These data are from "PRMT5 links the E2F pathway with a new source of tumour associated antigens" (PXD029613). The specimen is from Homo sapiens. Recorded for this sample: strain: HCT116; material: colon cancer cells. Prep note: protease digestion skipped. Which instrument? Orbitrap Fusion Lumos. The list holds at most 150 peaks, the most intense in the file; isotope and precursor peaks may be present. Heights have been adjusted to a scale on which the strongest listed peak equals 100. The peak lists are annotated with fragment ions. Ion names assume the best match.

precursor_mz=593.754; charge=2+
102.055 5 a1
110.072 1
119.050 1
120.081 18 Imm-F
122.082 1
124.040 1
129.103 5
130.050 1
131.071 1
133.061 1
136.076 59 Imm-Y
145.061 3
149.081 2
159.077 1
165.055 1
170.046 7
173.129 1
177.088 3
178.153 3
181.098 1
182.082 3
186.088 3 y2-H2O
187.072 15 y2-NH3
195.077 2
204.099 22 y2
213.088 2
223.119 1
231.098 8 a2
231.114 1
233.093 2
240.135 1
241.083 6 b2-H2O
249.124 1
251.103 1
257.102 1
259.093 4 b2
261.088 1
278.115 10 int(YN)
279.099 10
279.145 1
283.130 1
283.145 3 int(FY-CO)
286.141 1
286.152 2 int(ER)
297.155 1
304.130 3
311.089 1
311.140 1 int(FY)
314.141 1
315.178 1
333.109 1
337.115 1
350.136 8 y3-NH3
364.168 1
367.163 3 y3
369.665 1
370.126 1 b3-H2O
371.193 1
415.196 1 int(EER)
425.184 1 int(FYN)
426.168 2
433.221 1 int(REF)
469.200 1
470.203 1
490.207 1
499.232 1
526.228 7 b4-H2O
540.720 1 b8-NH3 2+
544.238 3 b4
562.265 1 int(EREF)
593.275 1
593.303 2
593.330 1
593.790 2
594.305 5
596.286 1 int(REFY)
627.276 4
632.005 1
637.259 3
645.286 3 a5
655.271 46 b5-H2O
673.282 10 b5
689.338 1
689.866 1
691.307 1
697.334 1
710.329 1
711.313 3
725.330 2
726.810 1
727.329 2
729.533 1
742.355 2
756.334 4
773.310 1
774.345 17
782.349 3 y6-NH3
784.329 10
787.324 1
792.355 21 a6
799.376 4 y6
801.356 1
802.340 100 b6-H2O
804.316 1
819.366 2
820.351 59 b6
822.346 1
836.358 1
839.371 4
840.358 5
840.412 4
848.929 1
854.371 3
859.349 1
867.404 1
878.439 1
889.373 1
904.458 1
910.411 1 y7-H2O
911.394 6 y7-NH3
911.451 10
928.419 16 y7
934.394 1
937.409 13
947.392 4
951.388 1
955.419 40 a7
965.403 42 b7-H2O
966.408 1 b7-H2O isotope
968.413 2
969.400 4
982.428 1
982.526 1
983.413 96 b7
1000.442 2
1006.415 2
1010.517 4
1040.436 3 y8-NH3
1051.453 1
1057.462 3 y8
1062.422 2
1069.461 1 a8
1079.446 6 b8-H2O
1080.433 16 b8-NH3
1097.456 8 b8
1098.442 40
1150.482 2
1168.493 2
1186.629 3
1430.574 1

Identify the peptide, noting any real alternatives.
EEEREFYNA
How sure: 0.99

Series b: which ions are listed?
b2, b4, b5, b6, b7 and b8.

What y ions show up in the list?
y2, y3, y6, y7 and y8.

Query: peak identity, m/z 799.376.
m/z: 799.376 | Ion: y6 | Description: the last 6 residues (REFYNA), charge 1+